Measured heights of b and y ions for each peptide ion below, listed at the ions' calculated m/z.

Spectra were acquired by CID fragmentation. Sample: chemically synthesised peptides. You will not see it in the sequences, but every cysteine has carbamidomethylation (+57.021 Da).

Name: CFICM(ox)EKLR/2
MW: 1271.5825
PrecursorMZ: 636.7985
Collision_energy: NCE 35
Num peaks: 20
273.1739 1 y4++
288.2030 19 y2
308.1064 43 b2
346.6916 7 y5++
416.2980 36 y3
421.1904 42 b3
426.7069 14 y6++
483.2490 35 y7++
493.2007 5 b7++
545.3406 23 y4
556.7832 23 y8++
581.2211 17 b4
692.3760 18 y5
728.2565 6 b5
852.4066 100 y6
857.2991 18 b6
965.4907 67 y7
985.3940 8 b7
1098.4780 19 b8
1112.5591 2 y8

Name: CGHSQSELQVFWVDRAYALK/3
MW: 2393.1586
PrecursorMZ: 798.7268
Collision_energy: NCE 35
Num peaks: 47
260.1969 4 y2
283.1708 1 y5++
329.1241 1 b6++
331.2340 4 y3
355.1183 8 b3
361.2214 19 y6++
393.6454 1 b7++
442.1503 8 b4
450.1874 2 b8++
468.2691 2 y8++
494.2973 5 y4
514.2167 7 b9++
561.3087 5 y9++
563.7509 3 b10++
565.3344 4 y5
570.2089 6 b5
634.8430 10 y10++
637.2852 2 b11++
657.2409 3 b6
684.3771 5 y11++
721.4355 18 y6
730.3248 6 b12++
748.4064 6 y12++
804.9485 2 y13++
836.4625 4 y7
837.3725 4 b14++
869.4698 5 y14++
899.3676 4 b8
912.9858 18 y15++
915.4230 5 b15++
935.5309 8 y8
950.9416 8 b16++
977.0151 13 y16++
1020.5311 100 y17++
1027.4261 7 b9
1089.0605 15 y18++
1117.5713 3 y19++
1121.6102 10 y9
1126.4946 7 b10
1268.6786 12 y10
1273.5630 4 b11
1367.7471 1 y11
1459.6423 1 b12
1495.8057 1 y12
1558.7107 1 b13
1673.7377 2 b14
1824.9644 1 y15

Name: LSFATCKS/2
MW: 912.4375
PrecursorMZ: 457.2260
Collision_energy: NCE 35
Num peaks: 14
201.1234 34 b2
234.1448 3 y2
348.1918 16 b3
357.1680 25 y6++
394.1755 10 y3
404.7047 14 b7++
419.2289 17 b4
495.2232 34 y4
520.2766 4 b5
566.2603 38 y5
680.3073 6 b6
713.3287 100 y6
800.3607 18 y7
808.4022 8 b7

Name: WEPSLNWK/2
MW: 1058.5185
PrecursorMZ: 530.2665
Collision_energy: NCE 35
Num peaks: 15
316.1292 41 b2
324.1792 1 y5++
333.1921 1 y2
372.7056 8 y6++
413.1819 1 b3
437.2269 1 y7++
447.2350 1 y3
500.2140 1 b4
560.3191 1 y4
613.2980 1 b5
647.3511 1 y5
727.3409 1 b6
744.4039 100 y6
873.4465 1 y7
913.4203 2 b7

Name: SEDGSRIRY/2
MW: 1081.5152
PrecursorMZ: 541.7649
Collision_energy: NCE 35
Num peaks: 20
182.0812 1 y1
217.0819 3 b2
304.1874 1 y4++
332.1089 1 b3
338.1823 2 y2
347.7034 1 y5++
376.2141 100 y6++
389.1303 1 b4
433.7276 30 y7++
451.2279 18 b8++
451.2664 18 y3
476.1623 1 b5
498.2489 1 y8++
607.3674 1 y4
632.2634 2 b6
694.3995 1 y5
745.3475 2 b7
751.4210 1 y6
866.4479 1 y7
901.4486 1 b8

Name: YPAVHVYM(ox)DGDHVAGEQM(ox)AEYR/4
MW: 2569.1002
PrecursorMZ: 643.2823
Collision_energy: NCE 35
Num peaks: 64
234.1161 1 y3++
261.1234 6 b2
269.6346 3 y4++
332.1605 2 b3
334.1818 2 b6++
338.1823 23 y2
343.1523 11 y5++
407.1816 10 y6++
415.7134 4 b7++
436.1997 2 y11+++
467.2249 30 y3
471.7029 4 y7++
474.5420 3 y12+++
489.2311 5 b8++
500.2137 4 y8++
500.8907 15 b13+++
524.5698 15 b14+++
535.7322 4 y9++
538.2620 66 y4
543.5769 6 b15+++
546.7446 3 b9++
568.2878 11 b5
575.2553 9 b10++
580.9033 7 y15+++
586.5911 22 b16+++
629.2773 48 b17+++
632.7688 5 b11++
653.7959 2 y11++
667.3562 6 b6
668.2805 4 y17+++
678.2891 100 b18+++
685.2974 33 y5
701.2982 9 b12++
701.9681 8 b19+++
711.3093 2 y12++
713.9668 10 y18+++
739.8201 7 y13++
744.9824 6 b20+++
750.8325 13 b13++
770.6686 35 y20+++
786.3510 22 b14++
797.3336 19 y14++
799.3368 3 b21+++
813.3560 8 y6
814.8618 4 b15++
830.4196 3 b7
870.8513 7 y15++
879.3831 52 b16++
943.4124 65 b17++
952.3829 4 y16++
977.4550 1 b8
999.4200 7 y8
1016.9301 6 b18++
1052.4486 3 b19++
1070.4465 6 y18++
1070.4572 6 y9
1092.4819 2 b9
1116.9698 3 b20++
1149.5034 1 b10
1155.4994 1 y20++
1169.5255 1 y10
1198.5016 1 b21++
1264.5303 1 b11
1401.5892 1 b12

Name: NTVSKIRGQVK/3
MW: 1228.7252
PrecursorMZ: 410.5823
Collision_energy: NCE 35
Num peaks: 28
147.1128 2 y1
216.0979 8 b2
216.1343 8 y4++
246.1812 1 y2
265.6503 1 b5++
294.1848 1 y5++
315.1663 2 b3
350.7269 5 y6++
374.2398 1 y3
400.2429 1 b7++
402.1983 1 b4
414.7743 1 y7++
428.7536 1 b8++
431.2613 1 y4
458.2903 39 y8++
492.7829 1 b9++
507.8246 100 y9++
530.2933 1 b5
542.3171 7 b10++
558.3484 18 y10++
587.3624 1 y5
643.3774 1 b6
700.4464 1 y6
799.4785 1 b7
828.5414 1 y7
856.4999 1 b8
915.5734 1 y8
984.5585 1 b9

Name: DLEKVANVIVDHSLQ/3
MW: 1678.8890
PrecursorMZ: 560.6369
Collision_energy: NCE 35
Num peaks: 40
229.1183 3 b2
260.1605 1 y2
293.1658 1 b5++
300.1428 1 y5++
347.1925 1 y3
349.6770 7 y6++
358.1609 1 b3
385.7058 2 b7++
406.2191 17 y7++
435.2400 34 b8++
455.7533 3 y8++
484.2514 2 y4
486.2558 2 b4
491.7820 27 b9++
512.7747 2 y9++
541.3162 9 b10++
548.2933 1 y10++
585.3243 1 b5
597.8275 1 y11++
598.8297 1 b11++
599.2784 14 y5
656.3614 2 b6
661.8750 2 y12++
667.3591 3 b12++
698.3468 77 y6
710.8752 5 b13++
726.3963 10 y13++
767.4172 100 b14++
770.4043 12 b7
782.9383 1 y14++
811.4308 16 y7
869.4727 49 b8
910.4993 1 y8
982.5568 5 b9
1024.5422 1 y9
1081.6252 1 b10
1095.5793 1 y10
1194.6477 1 y11
1196.6521 1 b11
1333.7111 1 b12

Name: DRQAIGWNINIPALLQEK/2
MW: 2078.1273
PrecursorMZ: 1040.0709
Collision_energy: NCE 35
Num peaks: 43
400.1939 1 b3
404.2140 4 y3
471.2310 4 b4
513.3031 1 y9++
517.2980 12 y4
527.7751 1 b9++
569.8452 1 y10++
584.3151 11 b5
630.3821 9 y5
641.3365 5 b6
641.3386 5 b11++
689.8649 1 b12++
701.4192 3 y6
725.3835 3 b13++
748.4170 1 y13++
781.9255 9 b14++
798.4720 97 y7
827.4158 13 b7
838.4676 3 b15++
840.4776 1 y15++
902.4968 1 b16++
904.5069 1 y16++
911.5560 11 y8
941.4588 12 b8
967.0181 6 b17++
982.5574 96 y17++
1025.5990 9 y9
1054.5428 10 b9
1138.6830 9 y10
1168.5858 21 b10
1252.7260 11 y11
1281.6698 100 b11
1378.7227 2 b12
1438.8053 3 y12
1449.7598 12 b13
1495.8268 10 y13
1562.8438 16 b14
1608.9108 2 y14
1675.9279 16 b15
1679.9479 1 y15
1803.9865 7 b16
1808.0065 1 y16
1933.0291 2 b17

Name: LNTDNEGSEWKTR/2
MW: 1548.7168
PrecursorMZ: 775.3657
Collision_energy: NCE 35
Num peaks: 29
228.1343 5 b2
276.1666 22 y2
329.1819 6 b3
403.7114 1 y6++
404.2616 18 y3
432.2221 2 y7++
444.2089 12 b4
553.7649 38 y9++
558.2518 4 b5
590.3409 58 y4
611.2784 23 y10++
661.8022 99 y11++
687.2944 11 b6
688.3099 5 b12++
718.8237 65 y12++
719.3835 65 y5
744.3159 14 b7
806.4155 19 y6
831.3479 1 b8
863.4370 100 y7
960.3905 7 b9
992.4796 24 y8
1106.5225 61 y9
1146.4698 4 b10
1221.5494 18 y10
1274.5648 3 b11
1322.5972 19 y11
1375.6124 5 b12
1436.6400 1 y12

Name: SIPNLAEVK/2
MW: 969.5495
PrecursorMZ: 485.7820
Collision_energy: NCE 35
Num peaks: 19
147.1128 1 y1
201.1234 14 b2
246.1812 1 y2
280.1761 1 y5++
298.1761 1 b3
337.1976 1 y6++
375.2238 1 y3
385.7240 100 y7++
412.2191 1 b4
442.2660 1 y8++
446.2609 1 y4
525.3031 1 b5
559.3450 1 y5
596.3402 1 b6
673.3879 1 y6
725.3828 1 b7
770.4407 63 y7
824.4512 1 b8
883.5247 1 y8

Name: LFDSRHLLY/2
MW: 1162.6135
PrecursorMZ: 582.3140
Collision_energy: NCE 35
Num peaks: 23
182.0812 2 y1
261.1598 2 b2
295.1652 7 y2
310.1635 1 b5++
351.2083 1 y5++
376.1867 2 b3
378.6930 4 b6++
394.7243 1 y6++
408.2493 1 y3
435.2350 31 b7++
452.2378 6 y7++
463.2187 1 b4
491.7771 100 b8++
525.7720 7 y8++
545.3082 2 y4
619.3198 3 b5
701.4093 1 y5
756.3787 9 b6
788.4413 6 y6
869.4628 18 b7
903.4683 12 y7
982.5469 2 b8
1050.5367 1 y8

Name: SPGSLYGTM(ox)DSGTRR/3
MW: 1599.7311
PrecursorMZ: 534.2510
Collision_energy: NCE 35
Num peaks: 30
166.1137 1 y2++
175.1190 1 y1
185.0921 5 b2
242.1135 4 b3
245.1482 1 y4++
288.6642 12 y5++
329.1456 3 b4
331.2201 1 y2
346.1777 1 y6++
432.2677 1 y3
442.2296 8 b5
470.2193 4 y8++
489.2892 2 y4
498.7300 28 y9++
576.3212 4 y5
580.2617 59 y10++
605.2930 5 b6
636.8037 31 y11++
662.3144 1 b7
680.3197 31 y12++
691.3482 2 y6
708.8304 100 y13++
757.3568 6 y14++
910.3975 1 b9
939.4313 1 y8
996.4527 1 y9
1025.4244 2 b10
1112.4564 1 b11
1159.5160 1 y10
1270.5256 1 b13

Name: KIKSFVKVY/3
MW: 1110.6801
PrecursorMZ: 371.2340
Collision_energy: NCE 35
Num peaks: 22
182.0812 56 y1
229.1603 1 b4++
242.1863 19 b2
254.6601 7 y4++
281.1496 10 y2
302.6945 8 b5++
328.1943 13 y5++
352.2287 4 b6++
370.2813 1 b3
371.7103 4 y6++
409.2445 25 y3
416.2762 13 b7++
435.7578 18 y7++
457.3133 65 b4
465.8104 26 b8++
492.2999 100 y8++
508.3130 53 y4
604.3817 2 b5
655.3813 6 y5
703.4501 4 b6
742.4134 10 y6
831.5451 1 b7